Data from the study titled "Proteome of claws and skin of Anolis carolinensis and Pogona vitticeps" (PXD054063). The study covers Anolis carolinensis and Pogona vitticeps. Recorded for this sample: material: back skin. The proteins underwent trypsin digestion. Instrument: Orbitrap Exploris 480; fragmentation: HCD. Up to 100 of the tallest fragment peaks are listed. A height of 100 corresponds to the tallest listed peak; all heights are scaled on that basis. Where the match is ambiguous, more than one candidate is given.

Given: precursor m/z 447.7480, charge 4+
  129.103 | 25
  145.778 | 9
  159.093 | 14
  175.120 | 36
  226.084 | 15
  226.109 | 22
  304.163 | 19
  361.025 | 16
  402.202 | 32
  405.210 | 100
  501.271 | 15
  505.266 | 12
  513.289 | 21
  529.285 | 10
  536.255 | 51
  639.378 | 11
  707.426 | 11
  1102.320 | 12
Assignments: 159.093 -> immonium W; 175.120 -> y1; 304.163 -> y2; 402.202 -> b4; 405.210 -> y3; 501.271 -> b5; 513.289 -> b9(2+); 536.255 -> y4
Peptide: KGTDVPKWINIMTER [90%]
Molecular formula: C79H130N22O23S | Precursor error: +12.8 ppm | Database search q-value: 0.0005 | Source protein: Annexin (ANXA2, A0ABM5EYN8) | Location: 206-220 | Protein's organism: Pogona vitticeps | Observed mass: 1786.963 Da | Order taken from the database: K1-D4, P6-I9, N10-I11